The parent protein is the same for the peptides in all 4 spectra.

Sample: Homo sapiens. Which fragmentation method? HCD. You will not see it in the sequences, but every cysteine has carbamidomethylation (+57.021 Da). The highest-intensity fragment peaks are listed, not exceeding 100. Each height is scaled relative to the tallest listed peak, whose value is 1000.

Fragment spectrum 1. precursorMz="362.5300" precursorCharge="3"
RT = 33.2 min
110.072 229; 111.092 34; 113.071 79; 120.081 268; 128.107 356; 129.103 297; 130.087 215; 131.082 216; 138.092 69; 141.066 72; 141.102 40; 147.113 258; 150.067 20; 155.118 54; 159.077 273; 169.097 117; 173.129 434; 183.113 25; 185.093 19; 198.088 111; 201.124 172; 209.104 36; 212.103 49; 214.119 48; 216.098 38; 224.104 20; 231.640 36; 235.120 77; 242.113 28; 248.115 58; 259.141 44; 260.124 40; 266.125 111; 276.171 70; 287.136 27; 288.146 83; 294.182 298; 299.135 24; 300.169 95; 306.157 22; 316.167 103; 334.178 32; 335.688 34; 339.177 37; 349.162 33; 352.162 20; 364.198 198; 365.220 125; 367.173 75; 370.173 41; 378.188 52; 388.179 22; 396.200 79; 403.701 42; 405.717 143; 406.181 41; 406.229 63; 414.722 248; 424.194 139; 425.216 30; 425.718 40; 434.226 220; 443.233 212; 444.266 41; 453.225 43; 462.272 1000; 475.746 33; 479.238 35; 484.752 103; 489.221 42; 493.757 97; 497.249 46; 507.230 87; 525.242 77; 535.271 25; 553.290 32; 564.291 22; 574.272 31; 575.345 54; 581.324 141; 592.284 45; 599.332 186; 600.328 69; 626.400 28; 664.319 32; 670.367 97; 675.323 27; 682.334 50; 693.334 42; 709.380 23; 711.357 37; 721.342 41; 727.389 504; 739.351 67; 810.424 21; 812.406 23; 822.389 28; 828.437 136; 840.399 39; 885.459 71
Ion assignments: 110.072 imm(H), 120.081 imm(F), 129.103 y1-H2O+, 130.087 y1-NH3+, 131.082 internal TG-CO, 141.066 internal TG-H2O, 141.102 internal PA-CO, 147.113 y1+, 159.077 internal TG, 169.097 internal PA, 173.129 a2+, 183.113 y3++, 198.088 internal GTG-H2O, 201.124 b2+, 209.104 internal AH, 216.098 internal GTG, 231.640 y4++, 235.120 internal HP, 242.113 internal TGT-H2O, 260.124 internal TGT, 266.125 internal GAH, 276.171 y2-H2O+, 287.136 internal GTGA, 294.182 y2+, 300.169 y5++, 306.157 internal AHP, 316.167 internal PAF, 335.688 y6++, 364.198 y7++, 365.220 y3+, 367.173 internal TGAH, 405.717 y8-H2O++, 414.722 y8++, 434.226 y9-H2O++, 443.233 y9++, 453.225 internal HPAF, 462.272 y4+, 484.752 y10-H2O++, 493.757 y10++, 599.332 y5+, 670.367 y6+, 727.389 y7+, 810.424 y8-H2O+, 828.437 y8+, 885.459 y9+
Interpretation: VTGTGAHPAFK (near certain, 99%)

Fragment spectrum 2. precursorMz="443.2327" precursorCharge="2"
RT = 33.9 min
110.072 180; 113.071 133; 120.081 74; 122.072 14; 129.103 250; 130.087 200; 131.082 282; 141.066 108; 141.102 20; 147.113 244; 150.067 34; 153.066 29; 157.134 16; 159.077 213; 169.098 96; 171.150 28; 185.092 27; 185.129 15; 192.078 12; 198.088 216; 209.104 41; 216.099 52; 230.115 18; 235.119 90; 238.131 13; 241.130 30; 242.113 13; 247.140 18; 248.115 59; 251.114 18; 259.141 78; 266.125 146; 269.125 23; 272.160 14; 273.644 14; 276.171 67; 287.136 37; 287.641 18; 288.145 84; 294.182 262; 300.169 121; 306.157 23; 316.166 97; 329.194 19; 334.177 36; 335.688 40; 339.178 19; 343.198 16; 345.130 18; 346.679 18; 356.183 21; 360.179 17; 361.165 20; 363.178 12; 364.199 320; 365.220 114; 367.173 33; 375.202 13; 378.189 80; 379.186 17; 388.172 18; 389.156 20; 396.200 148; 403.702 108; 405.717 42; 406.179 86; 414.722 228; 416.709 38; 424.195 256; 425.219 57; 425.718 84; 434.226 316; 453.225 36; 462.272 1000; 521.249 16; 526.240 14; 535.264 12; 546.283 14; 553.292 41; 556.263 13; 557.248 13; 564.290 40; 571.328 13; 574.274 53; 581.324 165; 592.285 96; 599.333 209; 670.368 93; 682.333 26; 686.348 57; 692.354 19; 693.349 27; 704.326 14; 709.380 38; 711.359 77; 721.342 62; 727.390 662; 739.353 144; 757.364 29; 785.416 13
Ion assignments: 110.072 imm(H), 120.081 imm(F), 129.103 y1-H2O+, 130.087 y1-NH3+, 131.082 a2+, 141.066 b2-H2O+, 141.102 internal PA-CO, 147.113 y1+, 159.077 b2+, 169.098 internal PA, 198.088 b3-H2O+, 209.104 internal AH, 216.099 b3+, 230.115 internal TGA, 235.119 internal HP, 259.141 a4+, 266.125 internal GAH, 269.125 b4-H2O+, 276.171 y2-H2O+, 287.136 b4+, 287.641 b7-H2O++, 294.182 y2+, 300.169 y5++, 306.157 internal AHP, 316.166 internal PAF, 335.688 y6++, 363.178 internal GAHP, 364.199 y7++, 365.220 y3+, 367.173 internal TGAH, 396.200 a5+, 405.717 y8-H2O++, 414.722 y8++, 424.195 b5+, 434.226 prec-H2O++, 453.225 internal HPAF, 462.272 y4+, 521.249 b6+, 564.290 a7+, 574.274 b7-H2O+, 592.285 b7+, 599.333 y5+, 670.368 y6+, 711.359 a8+, 721.342 b8-H2O+, 727.390 y7+, 739.353 b8+
Interpretation: GTGAHPAFK (near certain, 99%)

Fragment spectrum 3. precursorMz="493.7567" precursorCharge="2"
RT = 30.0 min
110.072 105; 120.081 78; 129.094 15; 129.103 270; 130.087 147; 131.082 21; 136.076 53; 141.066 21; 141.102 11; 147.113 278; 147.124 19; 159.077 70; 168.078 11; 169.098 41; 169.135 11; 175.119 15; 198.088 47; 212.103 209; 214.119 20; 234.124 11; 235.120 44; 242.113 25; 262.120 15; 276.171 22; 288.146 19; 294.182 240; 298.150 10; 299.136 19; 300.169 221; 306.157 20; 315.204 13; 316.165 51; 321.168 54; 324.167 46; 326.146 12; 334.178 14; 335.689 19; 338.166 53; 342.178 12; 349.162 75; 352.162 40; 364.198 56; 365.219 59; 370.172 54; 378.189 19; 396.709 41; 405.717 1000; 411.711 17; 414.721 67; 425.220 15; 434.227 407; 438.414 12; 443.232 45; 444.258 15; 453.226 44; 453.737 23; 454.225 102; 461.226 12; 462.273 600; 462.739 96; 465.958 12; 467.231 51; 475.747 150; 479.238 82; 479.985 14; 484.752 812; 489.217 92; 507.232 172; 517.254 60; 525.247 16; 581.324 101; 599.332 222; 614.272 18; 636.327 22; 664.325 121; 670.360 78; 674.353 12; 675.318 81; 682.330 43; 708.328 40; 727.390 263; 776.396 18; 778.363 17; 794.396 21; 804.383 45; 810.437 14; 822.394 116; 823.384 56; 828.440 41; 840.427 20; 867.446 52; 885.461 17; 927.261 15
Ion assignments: 110.072 imm(H), 120.081 imm(F), 129.103 y1-H2O+, 130.087 y1-NH3+, 131.082 a2+, 141.066 b2-H2O+, 141.102 internal PA-CO, 147.113 y1+, 159.077 b2+, 169.098 internal PA, 235.120 internal HP, 242.113 b3-H2O+, 276.171 y2-H2O+, 294.182 y2+, 299.136 b4-H2O+, 300.169 y5++, 306.157 internal AHP, 316.165 internal PAF, 335.689 y6++, 338.166 b8-H2O++, 364.198 y7++, 365.219 y3+, 370.172 b5-H2O+, 405.717 y8-H2O++, 414.721 y8++, 434.227 y9-H2O++, 443.232 y9++, 453.226 internal HPAF, 462.273 y4+, 484.752 prec-H2O++, 507.232 b6-H2O+, 525.247 b6+, 599.332 y5+, 675.318 b8-H2O+, 727.390 y7+, 822.394 b9-H2O+, 828.440 y8+, 867.446 y9-H2O+, 885.461 y9+
Interpretation: TGTGAHPAFK (near certain, 99%)

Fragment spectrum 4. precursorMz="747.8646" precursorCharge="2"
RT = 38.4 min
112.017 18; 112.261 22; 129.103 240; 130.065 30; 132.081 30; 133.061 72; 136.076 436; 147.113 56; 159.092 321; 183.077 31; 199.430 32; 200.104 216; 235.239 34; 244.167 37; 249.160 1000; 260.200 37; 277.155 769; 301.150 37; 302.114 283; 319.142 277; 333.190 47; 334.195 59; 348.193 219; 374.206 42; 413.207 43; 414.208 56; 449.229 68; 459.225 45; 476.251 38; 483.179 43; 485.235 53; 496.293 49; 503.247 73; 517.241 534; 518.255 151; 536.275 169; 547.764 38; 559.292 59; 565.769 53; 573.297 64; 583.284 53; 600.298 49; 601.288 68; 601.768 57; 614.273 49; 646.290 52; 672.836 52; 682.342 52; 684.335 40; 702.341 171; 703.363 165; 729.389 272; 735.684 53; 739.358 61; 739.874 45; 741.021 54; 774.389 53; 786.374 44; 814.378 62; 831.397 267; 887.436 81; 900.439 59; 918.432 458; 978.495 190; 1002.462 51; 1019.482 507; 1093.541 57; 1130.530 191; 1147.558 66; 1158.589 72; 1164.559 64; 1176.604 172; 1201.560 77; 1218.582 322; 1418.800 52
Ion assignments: 133.061 y1+, 136.076 imm(Y), 159.092 imm(W), 200.104 internal AQ, 249.160 a2+, 277.155 b2+, 301.150 internal AQT, 302.114 y2-NH3+, 319.142 y2+, 348.193 b3+, 374.206 internal TSGK, 459.225 b4-NH3+, 476.251 b4+, 517.241 y4+, 559.292 b5-H2O+, 565.769 y10-NH3++, 601.288 y11-NH3++, 646.290 y5+, 672.836 b12-H2O++, 739.358 prec-NH3++, 774.389 y6+, 814.378 y7-NH3+, 831.397 y7+, 918.432 y8+, 978.495 b9+, 1002.462 y9-NH3+, 1019.482 y9+, 1130.530 y10-NH3+, 1147.558 y10+, 1158.589 b11-H2O+, 1176.604 b11+, 1201.560 y11-NH3+, 1218.582 y11+
Interpretation: YLAQTSGKEPTWN (near certain, 99%)

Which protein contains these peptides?
Glutathione peroxidase 7 (GPX7, Q96SL4).

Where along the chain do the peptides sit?
VTGTGAHPAFK (120-130), TGTGAHPAFK (121-130), GTGAHPAFK (122-130), YLAQTSGKEPTWN (131-143).

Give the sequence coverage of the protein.
Together they cover 24 out of 187 residues (13%).